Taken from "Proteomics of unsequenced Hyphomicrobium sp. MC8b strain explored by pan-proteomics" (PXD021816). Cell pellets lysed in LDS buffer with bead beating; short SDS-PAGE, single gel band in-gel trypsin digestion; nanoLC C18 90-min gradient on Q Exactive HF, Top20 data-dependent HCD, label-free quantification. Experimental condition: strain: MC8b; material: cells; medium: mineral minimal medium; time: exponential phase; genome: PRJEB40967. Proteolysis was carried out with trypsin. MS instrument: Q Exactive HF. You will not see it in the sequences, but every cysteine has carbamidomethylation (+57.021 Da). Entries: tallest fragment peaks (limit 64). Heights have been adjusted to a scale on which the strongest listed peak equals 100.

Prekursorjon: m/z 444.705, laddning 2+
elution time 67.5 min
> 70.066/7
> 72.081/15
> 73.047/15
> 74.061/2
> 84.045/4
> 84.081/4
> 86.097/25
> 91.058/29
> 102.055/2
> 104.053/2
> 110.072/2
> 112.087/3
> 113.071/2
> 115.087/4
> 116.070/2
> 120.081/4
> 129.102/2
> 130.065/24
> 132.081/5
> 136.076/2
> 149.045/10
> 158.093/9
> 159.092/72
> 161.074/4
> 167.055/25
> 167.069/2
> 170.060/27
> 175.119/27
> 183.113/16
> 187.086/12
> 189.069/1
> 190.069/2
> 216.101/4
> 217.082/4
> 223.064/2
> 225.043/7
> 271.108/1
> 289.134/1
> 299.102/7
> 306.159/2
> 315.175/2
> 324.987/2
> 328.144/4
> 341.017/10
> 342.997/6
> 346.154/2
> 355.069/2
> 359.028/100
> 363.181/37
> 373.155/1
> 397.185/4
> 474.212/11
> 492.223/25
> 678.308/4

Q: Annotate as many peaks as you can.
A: 159.092: immonium W, 363.181: y3, 175.119: y1, 492.223: y4, 183.113: a2, 72.081: immonium V, 474.212: y4-H2O, 158.093: y1-NH3, 84.045: a1, 397.185: b3, 678.308: y5, 112.087: immonium R-NH3, 104.053: immonium M, 346.154: y3-NH3, 306.159: y2, 102.055: immonium E, 289.134: y2-NH3

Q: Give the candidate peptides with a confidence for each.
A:
1) [-17.0265]-QVWEGMR (confidence 0.99)

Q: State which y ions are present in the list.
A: y1, y2, y3, y4 and y5.

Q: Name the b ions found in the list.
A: b3.

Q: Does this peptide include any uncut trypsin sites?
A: No site was missed.